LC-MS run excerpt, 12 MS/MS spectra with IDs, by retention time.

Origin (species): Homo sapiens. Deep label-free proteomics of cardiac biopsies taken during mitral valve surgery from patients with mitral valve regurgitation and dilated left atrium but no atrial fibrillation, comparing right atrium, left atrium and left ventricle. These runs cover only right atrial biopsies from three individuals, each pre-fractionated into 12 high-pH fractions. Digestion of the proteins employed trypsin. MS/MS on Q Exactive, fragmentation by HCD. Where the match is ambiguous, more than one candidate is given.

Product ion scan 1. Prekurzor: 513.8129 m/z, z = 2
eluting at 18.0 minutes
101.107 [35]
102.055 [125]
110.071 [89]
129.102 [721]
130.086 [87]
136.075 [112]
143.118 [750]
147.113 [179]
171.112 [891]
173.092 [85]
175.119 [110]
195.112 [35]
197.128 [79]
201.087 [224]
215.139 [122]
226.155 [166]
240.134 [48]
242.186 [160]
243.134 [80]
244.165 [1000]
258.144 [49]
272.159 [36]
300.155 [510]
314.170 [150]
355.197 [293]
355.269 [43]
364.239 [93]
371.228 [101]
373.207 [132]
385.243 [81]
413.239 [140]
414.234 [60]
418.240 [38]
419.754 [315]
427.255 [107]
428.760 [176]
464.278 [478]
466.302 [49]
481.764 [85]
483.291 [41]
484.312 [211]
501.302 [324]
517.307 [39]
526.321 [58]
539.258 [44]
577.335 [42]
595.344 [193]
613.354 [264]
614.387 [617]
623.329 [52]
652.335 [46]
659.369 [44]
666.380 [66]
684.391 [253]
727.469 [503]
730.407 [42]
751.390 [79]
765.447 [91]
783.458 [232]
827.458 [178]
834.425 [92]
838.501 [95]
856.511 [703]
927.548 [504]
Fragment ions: y1 +K 147.113, y2 +P 244.165, y3 +E 373.207, y4 +K 501.302, y5 +L 614.387, y6 +I 727.469, y6²⁺ 364.239, y7 +Q(deam) 856.511, y7²⁺ 428.760, y8 +A 927.548, y8²⁺ 464.278, b2 +VA 171.112, b3 +Q(deam) 300.155, b4 +I 413.239, b5 +L 526.321, b7 +KE 783.458, y1-H2O 129.102, y1-NH3 130.086, y2-H2O 226.155, y3-H2O 355.197, y4-H2O 483.291, y7-H2O 838.501, y7-H2O²⁺ 419.754, b7-H2O 765.447, a2 143.118, a3 272.159, a4 385.243, AQ(deam)-CO internal 173.092, AQ(deam) internal 201.087, Q(deam)I-CO internal 215.139, KE-H2O internal 240.134, LK internal 242.186, Q(deam)I internal 243.134, KE internal 258.144, AQ(deam)I internal 314.170, ILK internal 355.269, LKE internal 371.228, AQ(deam)IL internal 427.255, Q(deam)ILK internal 484.312, K immonium 101.107, E immonium 102.055
First choice: VAQ(deam)ILKEPK - confident, 99%
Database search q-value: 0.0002; From protein: ATP synthase peripheral stalk subunit OSCP, mitochondrial (ATP5PO, P48047); Taxon: Homo sapiens

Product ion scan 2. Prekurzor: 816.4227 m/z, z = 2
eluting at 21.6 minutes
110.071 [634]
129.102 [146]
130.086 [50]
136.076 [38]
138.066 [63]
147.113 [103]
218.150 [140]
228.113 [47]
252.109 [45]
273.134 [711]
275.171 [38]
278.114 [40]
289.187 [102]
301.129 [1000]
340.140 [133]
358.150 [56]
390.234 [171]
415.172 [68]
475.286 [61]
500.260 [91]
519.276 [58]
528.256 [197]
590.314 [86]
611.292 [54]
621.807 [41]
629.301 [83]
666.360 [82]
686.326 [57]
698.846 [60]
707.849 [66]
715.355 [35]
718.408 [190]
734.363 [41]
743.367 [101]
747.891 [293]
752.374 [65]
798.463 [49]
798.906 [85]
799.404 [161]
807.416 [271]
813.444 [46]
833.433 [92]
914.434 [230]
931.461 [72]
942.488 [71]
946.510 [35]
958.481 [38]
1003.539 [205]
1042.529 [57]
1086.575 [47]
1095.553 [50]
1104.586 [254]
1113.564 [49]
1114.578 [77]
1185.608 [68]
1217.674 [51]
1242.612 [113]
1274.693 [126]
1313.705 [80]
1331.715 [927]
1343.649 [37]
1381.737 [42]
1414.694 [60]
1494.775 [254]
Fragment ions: y1 +K 147.113, y2 +A 218.150, y3 +A 289.187, y4 +T 390.234, y5 +E 519.276, y6 +A 590.314, y7 +K 718.408, y8 +N(deam) 833.433, y9 +L 946.510, y10 +G 1003.539, y11 +T 1104.586, y12 +L 1217.674, y13 +G 1274.693, y14 +G 1331.715, y14²⁺ 666.360, y15 +Y 1494.775, y15²⁺ 747.891, b2 +HY 301.129, b3 +G 358.150, b4 +G 415.172, b5 +L 528.256, b6 +T 629.301, b7 +G 686.326, b8 +L 799.404, b9 +N(deam) 914.434, b10 +K 1042.529, b11 +A 1113.564, b12 +E 1242.612, b12²⁺ 621.807, b13 +T 1343.649, b14 +A 1414.694, b14²⁺ 707.849, b15²⁺ +A 743.367, y1-H2O 129.102, y1-NH3 130.086, y11-H2O 1086.575, y14-H2O 1313.705, b3-H2O 340.140, b6-H2O 611.292, b11-H2O 1095.553, b14-H2O²⁺ 698.846, b15-H2O²⁺ 734.363, a2 273.134, a5 500.260, precursor-H2O²⁺ 807.416, YGG internal 278.114, H immonium 110.071, Y immonium 136.076
First choice: HYGGLTGLN(deam)KAETAAK - confident, 99%
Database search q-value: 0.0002

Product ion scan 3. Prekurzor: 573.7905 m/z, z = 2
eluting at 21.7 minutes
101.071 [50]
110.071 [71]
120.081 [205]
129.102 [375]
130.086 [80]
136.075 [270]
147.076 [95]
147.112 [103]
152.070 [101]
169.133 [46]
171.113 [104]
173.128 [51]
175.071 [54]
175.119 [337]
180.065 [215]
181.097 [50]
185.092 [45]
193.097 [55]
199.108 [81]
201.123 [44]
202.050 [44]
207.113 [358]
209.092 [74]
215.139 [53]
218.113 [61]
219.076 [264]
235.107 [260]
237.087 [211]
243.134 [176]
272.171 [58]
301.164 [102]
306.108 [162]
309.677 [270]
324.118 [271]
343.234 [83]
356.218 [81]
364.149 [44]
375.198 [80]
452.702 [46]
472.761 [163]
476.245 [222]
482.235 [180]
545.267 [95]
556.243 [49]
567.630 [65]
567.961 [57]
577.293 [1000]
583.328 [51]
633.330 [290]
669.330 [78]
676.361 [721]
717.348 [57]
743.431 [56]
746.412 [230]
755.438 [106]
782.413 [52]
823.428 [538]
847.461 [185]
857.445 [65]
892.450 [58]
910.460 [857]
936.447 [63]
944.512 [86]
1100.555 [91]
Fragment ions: y1 +R 175.119, y6 633.330, y7 +L 746.412, y8 +T 847.461, y9 +P 944.512, y9²⁺ 472.761, a2 175.071
First choice: DSPTLSNSGIR - probable, 90%

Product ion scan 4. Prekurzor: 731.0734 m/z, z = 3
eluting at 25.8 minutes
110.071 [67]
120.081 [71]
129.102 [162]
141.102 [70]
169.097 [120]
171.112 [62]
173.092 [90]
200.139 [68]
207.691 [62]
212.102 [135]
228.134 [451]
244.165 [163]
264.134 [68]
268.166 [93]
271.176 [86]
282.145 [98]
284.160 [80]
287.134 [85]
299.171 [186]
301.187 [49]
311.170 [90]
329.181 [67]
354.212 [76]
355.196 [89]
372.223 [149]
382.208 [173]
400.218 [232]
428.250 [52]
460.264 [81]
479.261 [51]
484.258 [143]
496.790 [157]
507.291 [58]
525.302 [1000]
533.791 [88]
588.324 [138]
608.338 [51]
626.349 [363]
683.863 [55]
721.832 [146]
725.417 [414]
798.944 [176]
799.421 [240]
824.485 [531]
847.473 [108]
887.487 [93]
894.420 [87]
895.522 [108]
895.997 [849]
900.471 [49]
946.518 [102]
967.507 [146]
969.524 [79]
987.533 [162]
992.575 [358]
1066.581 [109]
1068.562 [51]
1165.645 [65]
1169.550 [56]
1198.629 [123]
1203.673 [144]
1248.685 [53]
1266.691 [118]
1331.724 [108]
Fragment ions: y2 +PK 244.165, y4 +PS 428.250, y5 +P 525.302, y6 +T 626.349, y7 +V 725.417, y8 +V 824.485, y9 +A 895.522, y10 +P 992.575, y10²⁺ 496.790, y12 +PN 1203.673, y14 +GA 1331.724, y16²⁺ +HK 798.944, y17²⁺ +P 847.473, y18²⁺ +P 895.997, y19²⁺ +T 946.518, b3 +GGL 228.134, b4 +A 299.171, b5 +T 400.218, b11 987.533, b13 +PN 1198.629, b15²⁺ +PA 683.863, y1-H2O 129.102, y5-H2O 507.291, y6-H2O 608.338, y18-NH3²⁺ 887.487, b5-H2O 382.208, b6-H2O 479.261, b11-H2O 969.524, b12-H2O 1066.581, b12-H2O²⁺ 533.791, a3 200.139, a4 271.176, a5 372.223, AP-CO internal 141.102, AP internal 169.097, GL internal 171.112, AT internal 173.092, PN internal 212.102, PPS-H2O internal 264.134, PAV internal 268.166, PPS internal 282.145, KGAP internal 354.212, PPHK internal 460.264, PPHKGA internal 588.324, H immonium 110.071
First choice: GGLATPPHKGAPNPAVVTPPSPK selected as M+1 - confident, 99%
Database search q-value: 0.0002; From protein: Nascent polypeptide-associated complex subunit alpha, muscle-specific form (NACA, E9PAV3); Taxon: Homo sapiens

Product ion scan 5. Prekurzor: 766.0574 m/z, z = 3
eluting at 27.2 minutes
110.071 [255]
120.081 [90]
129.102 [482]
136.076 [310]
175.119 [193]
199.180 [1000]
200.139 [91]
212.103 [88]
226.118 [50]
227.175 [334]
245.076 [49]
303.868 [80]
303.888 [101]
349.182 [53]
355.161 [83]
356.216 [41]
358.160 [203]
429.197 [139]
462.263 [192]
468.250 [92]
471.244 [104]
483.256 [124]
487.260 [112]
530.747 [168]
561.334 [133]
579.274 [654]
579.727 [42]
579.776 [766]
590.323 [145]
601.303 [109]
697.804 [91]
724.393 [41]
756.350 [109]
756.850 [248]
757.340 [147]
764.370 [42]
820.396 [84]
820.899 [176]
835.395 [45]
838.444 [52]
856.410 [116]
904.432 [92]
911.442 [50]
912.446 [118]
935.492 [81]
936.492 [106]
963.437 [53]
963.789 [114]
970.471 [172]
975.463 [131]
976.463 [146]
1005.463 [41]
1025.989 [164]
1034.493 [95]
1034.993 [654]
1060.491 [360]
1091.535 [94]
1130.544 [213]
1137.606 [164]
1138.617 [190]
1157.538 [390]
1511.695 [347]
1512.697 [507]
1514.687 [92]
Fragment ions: y1 +R 175.119, y5 590.323, y8 +EED 963.437, y9 +P 1060.491, y9²⁺ 530.747, y10 +P 1157.538, y10²⁺ 579.274, y14 1511.695, y14²⁺ 756.350, y15²⁺ +K 820.396, y19²⁺ 1034.493, b2 +LI 227.175, b3 +E 356.216, b4 +D 471.244, b11 1137.606, y19-NH3²⁺ 1025.989, a2 199.180, PGA internal 226.118, PGAE internal 355.161, IED internal 358.160, EDLA internal 429.197, y10²⁺+i 579.776, y14²⁺+i 756.850, y15²⁺+i 820.899, y19²⁺+i 1034.993, b11+i 1138.617, y14+i 1512.697
First choice: LIEDLAKPGAEPPEEDEGTKR selected as M+2 - confident, 99%
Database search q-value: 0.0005; From protein: Ryanodine receptor 2 (RYR2, Q92736); Taxon: Homo sapiens

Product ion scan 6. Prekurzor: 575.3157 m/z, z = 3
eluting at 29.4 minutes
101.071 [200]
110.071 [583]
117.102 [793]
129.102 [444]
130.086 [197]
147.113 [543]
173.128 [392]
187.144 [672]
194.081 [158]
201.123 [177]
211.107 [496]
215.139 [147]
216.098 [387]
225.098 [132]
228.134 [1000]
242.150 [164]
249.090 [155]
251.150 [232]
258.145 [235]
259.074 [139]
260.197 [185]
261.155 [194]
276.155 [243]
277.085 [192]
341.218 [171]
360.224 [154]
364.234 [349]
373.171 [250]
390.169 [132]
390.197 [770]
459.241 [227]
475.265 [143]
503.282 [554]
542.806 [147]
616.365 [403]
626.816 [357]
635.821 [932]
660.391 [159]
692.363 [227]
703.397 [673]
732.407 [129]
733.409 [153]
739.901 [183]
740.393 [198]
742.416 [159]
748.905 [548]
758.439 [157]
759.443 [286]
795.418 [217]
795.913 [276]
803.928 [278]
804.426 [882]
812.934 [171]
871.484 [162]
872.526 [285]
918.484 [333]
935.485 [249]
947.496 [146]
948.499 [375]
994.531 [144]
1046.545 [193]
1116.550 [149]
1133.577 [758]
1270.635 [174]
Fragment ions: y1 +K 147.113, y2 +Q(deam) 276.155, y3 +N 390.197, y4 +I 503.282, y5 +L 616.365, y6 +S 703.397, y8 +NT 918.484, y9 +Q 1046.545, y10 +S 1133.577, y11 +H 1270.635, y11²⁺ 635.821, y12²⁺ +L 692.363, y13²⁺ +L 748.905, y14²⁺ +Q 812.934, b2 +VQ 228.134, b3 +L 341.218, y1-H2O 129.102, y1-NH3 130.086, y2-H2O 258.145, y3-NH3 373.171, y10-NH3 1116.550, y11-H2O²⁺ 626.816, y13-H2O²⁺ 739.901, y13-NH3²⁺ 740.393, y14-H2O²⁺ 803.928, y14-NH3²⁺ 804.426, b2-NH3 211.107, SL-CO internal 173.128, SL internal 201.123, SQ internal 216.098, HS internal 225.098, QL internal 242.150, LH internal 251.150, LLH internal 364.234, Q immonium 101.071, H immonium 110.071
First choice: VQLLHSQNTSLINQ(deam)K - probable, 95%
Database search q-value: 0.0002

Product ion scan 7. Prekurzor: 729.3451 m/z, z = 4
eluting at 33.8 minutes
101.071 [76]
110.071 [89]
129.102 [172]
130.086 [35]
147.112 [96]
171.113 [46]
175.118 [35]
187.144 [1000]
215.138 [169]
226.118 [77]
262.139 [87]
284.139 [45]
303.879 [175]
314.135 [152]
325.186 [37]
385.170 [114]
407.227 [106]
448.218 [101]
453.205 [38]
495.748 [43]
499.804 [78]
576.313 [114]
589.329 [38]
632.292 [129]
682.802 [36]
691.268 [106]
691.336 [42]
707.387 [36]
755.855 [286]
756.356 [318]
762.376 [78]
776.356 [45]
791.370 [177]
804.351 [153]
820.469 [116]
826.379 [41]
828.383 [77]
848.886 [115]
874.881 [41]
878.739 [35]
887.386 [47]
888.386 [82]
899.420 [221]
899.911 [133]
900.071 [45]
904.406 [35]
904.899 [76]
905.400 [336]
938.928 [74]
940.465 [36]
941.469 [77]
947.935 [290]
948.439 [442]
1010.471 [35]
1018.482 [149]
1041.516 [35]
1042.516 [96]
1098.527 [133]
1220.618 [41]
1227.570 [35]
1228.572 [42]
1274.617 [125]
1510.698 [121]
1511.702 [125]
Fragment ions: y1 +K 147.112, y2 +D 262.139, y3 +W 448.218, y4 +K 576.313, y5 +D 691.336, y6 +A 762.376, y9 +AQH 1098.527, y10 +E 1227.570, y12 +PW 1510.698, y12²⁺ 755.855, y13²⁺ +A 791.370, y14²⁺ +D 848.886, y16²⁺ +PT 947.935, y16³⁺ 632.292, y23³⁺ 900.071, b2 +TI 215.138, b7 776.356, b8 +E 905.400, b8²⁺ 453.205, b9 +I 1018.482, y1-H2O 129.102, y1-NH3 130.086, y8-NH3 1010.471, y16-H2O²⁺ 938.928, b8-H2O 887.386, a2 187.144, PW internal 284.139, PTD internal 314.135, PTDA internal 385.170, Q immonium 101.071, H immonium 110.071, y12²⁺+i 756.356, b8-H2O+i 888.386, y16²⁺+i 948.439, y10+i 1228.572, y12+i 1511.702
First choice: TIDNM(ox)GKEIPTDAPWEAQHADKWDK selected as M+2 - confident, 99%
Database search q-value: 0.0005; From protein: Amine oxidase [flavin-containing] A (MAOA, P21397); Taxon: Homo sapiens

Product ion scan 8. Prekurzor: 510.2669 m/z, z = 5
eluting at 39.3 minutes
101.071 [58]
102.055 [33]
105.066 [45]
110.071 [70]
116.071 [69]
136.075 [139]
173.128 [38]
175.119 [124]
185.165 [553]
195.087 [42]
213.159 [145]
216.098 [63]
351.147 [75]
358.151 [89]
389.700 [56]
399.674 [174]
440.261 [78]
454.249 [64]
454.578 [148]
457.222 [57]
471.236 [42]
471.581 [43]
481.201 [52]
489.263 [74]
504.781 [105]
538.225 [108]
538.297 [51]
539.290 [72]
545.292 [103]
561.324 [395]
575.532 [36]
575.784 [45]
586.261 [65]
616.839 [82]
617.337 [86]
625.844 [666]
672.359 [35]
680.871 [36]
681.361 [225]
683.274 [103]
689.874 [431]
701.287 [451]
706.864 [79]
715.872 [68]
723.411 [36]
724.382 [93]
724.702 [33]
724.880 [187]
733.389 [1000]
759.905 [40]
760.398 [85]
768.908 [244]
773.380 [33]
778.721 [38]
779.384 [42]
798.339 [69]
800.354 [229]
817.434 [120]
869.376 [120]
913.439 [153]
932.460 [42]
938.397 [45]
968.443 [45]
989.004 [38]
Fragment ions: y1 +R 175.119, y4 +SYL 538.297, y6 +GK 723.411, y7²⁺ +R 440.261, y8²⁺ +E 504.781, y9²⁺ +I 561.324, y10²⁺ +E 625.844, y11²⁺ +Q 689.874, y12²⁺ +S 733.389, y12³⁺ 489.263, y13²⁺ +A 768.908, y14²⁺ +P 817.434, y14³⁺ 545.292, y16²⁺ +DD 932.460, y17²⁺ +L 989.004, y20³⁺ +YGH 778.721, b2 +IV 213.159, b8 913.439, b8²⁺ 457.222, y10-H2O²⁺ 616.839, y10-NH3²⁺ 617.337, y11-H2O²⁺ 680.871, y11-NH3²⁺ 681.361, y12-H2O²⁺ 724.382, y12-NH3²⁺ 724.880, y13-H2O²⁺ 759.905, y13-NH3²⁺ 760.398, b11-H2O²⁺ 575.784, a2 185.165, GH internal 195.087, SQ internal 216.098, YGH internal 358.151, YGHL internal 471.236, HLDD internal 481.201, Q immonium 101.071, E immonium 102.055, H immonium 110.071, Y immonium 136.075
First choice: IVYGHLDDPASQEIERGKSYLR selected as M+1 - confident, 99%
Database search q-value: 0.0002; From protein: Aconitate hydratase, mitochondrial (ACO2, Q99798); Taxon: Homo sapiens

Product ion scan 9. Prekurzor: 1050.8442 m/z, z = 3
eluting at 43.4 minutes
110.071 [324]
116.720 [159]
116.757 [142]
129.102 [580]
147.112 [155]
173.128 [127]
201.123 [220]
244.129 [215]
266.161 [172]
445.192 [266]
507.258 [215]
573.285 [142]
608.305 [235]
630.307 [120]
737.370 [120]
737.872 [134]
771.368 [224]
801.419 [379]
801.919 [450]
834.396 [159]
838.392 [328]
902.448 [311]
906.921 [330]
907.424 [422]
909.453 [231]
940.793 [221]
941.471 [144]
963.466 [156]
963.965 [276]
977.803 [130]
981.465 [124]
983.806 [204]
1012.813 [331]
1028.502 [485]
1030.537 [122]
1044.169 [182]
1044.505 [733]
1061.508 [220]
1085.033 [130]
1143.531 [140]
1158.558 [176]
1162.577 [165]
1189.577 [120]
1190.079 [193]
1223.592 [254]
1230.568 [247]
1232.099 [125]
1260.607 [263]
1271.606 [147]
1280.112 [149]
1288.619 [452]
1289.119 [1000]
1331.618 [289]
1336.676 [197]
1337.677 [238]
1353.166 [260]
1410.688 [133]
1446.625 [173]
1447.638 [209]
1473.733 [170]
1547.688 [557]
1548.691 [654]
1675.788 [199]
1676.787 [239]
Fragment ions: y1 +K 147.112, y4 +C(cam)TV 507.258, y5 +T 608.305, y6 +Y 771.368, y8 +GL 941.471, y9 +S 1028.502, y10 +D 1143.531, y11 +S 1230.568, y12 +T 1331.618, y13 +D 1446.625, y14 +T 1547.688, y15 +K 1675.788, y15²⁺ 838.392, y16²⁺ +H 906.921, y17²⁺ +I 963.466, y23²⁺ 1288.619, b2 +LS 201.123, b4 +ED 445.192, b5 +K 573.285, b6 +G 630.307, b8 +GF 834.396, b9 +F 981.465, b11 +LE 1223.592, b12 +I 1336.676, b13 +H 1473.733, b13²⁺ 737.370, b14²⁺ +K 801.419, b16²⁺ +TD 909.453, b22²⁺ 1189.577, y1-H2O 129.102, y23-NH3²⁺ 1280.112, a2 173.128, precursor-H2O³⁺ 1044.169, precursor-NH3³⁺ 1044.505, DK internal 244.129, HK internal 266.161, H immonium 110.071, b13²⁺+i 737.872, b14²⁺+i 801.919, y16²⁺+i 907.424, y17²⁺+i 963.965, b22²⁺+i 1190.079, y23²⁺+i 1289.119, b12+i 1337.677, y13+i 1447.638, y14+i 1548.691, y15+i 1676.787
First choice: LSEDKGGFFLEIHKTDTSDSGLYTC(cam)TVK selected as M+2 - confident, 99%
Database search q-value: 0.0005; From protein: Titin (TTN, Q8WZ42); Taxon: Homo sapiens

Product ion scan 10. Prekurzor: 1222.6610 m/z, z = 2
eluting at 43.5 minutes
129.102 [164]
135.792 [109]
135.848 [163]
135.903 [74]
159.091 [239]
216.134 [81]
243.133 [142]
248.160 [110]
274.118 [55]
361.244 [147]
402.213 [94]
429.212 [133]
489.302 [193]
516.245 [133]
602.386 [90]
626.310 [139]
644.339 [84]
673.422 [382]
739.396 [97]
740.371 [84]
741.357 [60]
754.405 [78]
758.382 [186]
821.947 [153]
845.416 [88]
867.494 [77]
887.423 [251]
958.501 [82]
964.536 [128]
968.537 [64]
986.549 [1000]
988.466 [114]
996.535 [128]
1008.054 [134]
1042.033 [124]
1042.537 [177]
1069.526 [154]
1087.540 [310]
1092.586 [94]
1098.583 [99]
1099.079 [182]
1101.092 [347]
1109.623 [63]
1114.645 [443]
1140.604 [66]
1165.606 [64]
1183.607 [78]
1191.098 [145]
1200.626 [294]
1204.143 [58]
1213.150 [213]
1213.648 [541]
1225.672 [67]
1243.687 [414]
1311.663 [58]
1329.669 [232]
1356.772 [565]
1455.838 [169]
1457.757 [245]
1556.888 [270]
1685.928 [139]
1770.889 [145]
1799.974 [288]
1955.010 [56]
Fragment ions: y2 +TK 248.160, y3 +I 361.244, y4 +Q 489.302, y5 +L 602.386, y6 +A 673.422, y9 +PTD 986.549, y10 +K 1114.645, y11 +E 1243.687, y12 +I 1356.772, y13 +V 1455.838, y14 +T 1556.888, y15 +E 1685.928, y16 +N 1799.974, y17²⁺ +K 964.536, y18²⁺ +S 1008.054, y19²⁺ +W 1101.092, y20²⁺ +E 1165.606, b2 +IE 243.133, b3 +W 429.212, b4 +S 516.245, b5 +K 644.339, b6 +N 758.382, b7 +E 887.423, b8 +T 988.466, b9 +V 1087.540, b10 +I 1200.626, b11 +E 1329.669, b12 +K 1457.757, b15 +PTD 1770.889, b17 +AL 1955.010, b18²⁺ +Q 1042.033, b19²⁺ +I 1098.583, y1-H2O 129.102, y9-H2O 968.537, y11-H2O 1225.672, y19-NH3²⁺ 1092.586, b6-H2O 740.371, b6-NH3 741.357, b9-H2O 1069.526, b10-NH3 1183.607, b11-H2O 1311.663, precursor-H2O²⁺ 1213.150, precursor-NH3²⁺ 1213.648, SK internal 216.134, WS internal 274.118, WSK internal 402.213, PTDALQ internal 626.310, W immonium 159.091, b18²⁺+i 1042.537, b19²⁺+i 1099.079
First choice: IEWSKNETVIEKPTDALQITK selected as M+1 - confident, 99%
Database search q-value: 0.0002; From protein: Titin (TTN, Q8WZ42); Taxon: Homo sapiens

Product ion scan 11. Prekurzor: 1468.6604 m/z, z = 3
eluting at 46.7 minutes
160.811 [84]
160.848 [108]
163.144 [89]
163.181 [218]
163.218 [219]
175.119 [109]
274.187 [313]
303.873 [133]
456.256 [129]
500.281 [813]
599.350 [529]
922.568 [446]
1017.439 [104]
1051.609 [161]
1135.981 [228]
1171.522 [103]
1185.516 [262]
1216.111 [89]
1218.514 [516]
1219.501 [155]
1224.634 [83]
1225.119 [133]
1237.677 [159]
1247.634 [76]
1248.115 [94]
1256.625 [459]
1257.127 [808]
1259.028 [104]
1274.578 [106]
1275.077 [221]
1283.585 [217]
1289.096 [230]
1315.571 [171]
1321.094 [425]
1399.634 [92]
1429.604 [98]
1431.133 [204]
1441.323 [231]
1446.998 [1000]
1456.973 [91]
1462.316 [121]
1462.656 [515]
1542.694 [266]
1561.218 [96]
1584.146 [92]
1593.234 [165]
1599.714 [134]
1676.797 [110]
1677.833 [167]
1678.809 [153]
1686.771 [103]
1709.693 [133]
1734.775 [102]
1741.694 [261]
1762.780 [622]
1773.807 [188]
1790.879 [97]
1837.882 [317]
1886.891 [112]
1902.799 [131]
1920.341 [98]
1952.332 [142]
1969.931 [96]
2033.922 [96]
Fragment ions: y1 +R 175.119, y2 +V 274.187, y4 +PE 500.281, y5 +V 599.350, y8 +PLI 922.568, y9 +E 1051.609, y11 +GE 1237.677, y14 +C(cam)C(cam)E 1686.771, y15 +S 1773.807, y16 +L 1886.891, y17 +M(ox) 2033.922, y22²⁺ 1321.094, y24²⁺ +GY 1431.133, y27²⁺ +PNL 1593.234, b4 456.256, b9 1017.439, b11 +SN 1218.514, b12 +P 1315.571, b13 +N 1429.604, b14 +L 1542.694, b15 +G 1599.714, b16 +Y 1762.780, b20²⁺ 1135.981, b21²⁺ +V 1185.516, b22²⁺ +M(ox) 1259.028, b33²⁺ 1902.799, b34²⁺ +V 1952.332, y17-CH4SO 1969.931, y22-CH4SO²⁺ 1289.096, y27-CH4SO²⁺ 1561.218, a16 1734.775, precursor-H2O³⁺ 1462.316, precursor-NH3³⁺ 1462.656
First choice: VRAEGQSC(cam)ESNPNLGYPC(cam)NHVM(ox)LSC(cam)C(cam)EGEEPLIVPEVR selected as M+1 - confident, 99%
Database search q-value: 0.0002; From protein: Fibulin-2 (FBLN2, P98095); Taxon: Homo sapiens

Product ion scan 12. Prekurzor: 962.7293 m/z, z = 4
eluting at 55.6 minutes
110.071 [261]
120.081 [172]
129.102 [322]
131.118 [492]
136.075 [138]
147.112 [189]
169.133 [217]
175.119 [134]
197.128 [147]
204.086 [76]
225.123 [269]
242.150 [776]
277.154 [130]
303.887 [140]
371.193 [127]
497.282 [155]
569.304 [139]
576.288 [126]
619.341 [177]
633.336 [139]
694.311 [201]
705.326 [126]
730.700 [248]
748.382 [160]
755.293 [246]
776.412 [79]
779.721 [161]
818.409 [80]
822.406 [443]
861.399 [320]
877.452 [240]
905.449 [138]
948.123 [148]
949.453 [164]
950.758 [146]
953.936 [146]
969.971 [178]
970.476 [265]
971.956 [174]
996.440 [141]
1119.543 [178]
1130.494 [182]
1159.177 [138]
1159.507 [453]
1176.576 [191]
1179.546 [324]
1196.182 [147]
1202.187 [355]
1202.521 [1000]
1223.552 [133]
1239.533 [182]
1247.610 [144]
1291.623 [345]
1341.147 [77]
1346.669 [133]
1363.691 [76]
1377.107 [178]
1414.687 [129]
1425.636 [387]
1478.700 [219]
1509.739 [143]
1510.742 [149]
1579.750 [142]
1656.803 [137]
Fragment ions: y1 +K 147.112, y7 776.412, y8 +E 905.449, y10 +DV 1119.543, y11 +Q 1247.610, y12 +V 1346.669, y13 +Y 1509.739, y14 +F 1656.803, b6 694.311, b7 +K 822.406, b17²⁺ 969.971, b23²⁺ 1363.691, y1-H2O 129.102, H immonium 110.071, F immonium 120.081, Y immonium 136.075, b17²⁺+i 970.476, y13+i 1510.742
First choice: ERSASYKPVFVTEITDDLHFYVQDVETGTQLEK selected as M+3 - probable, 90%
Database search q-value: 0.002; From protein: Staphylococcal nuclease domain-containing protein 1 (SND1, Q7KZF4); Taxon: Homo sapiens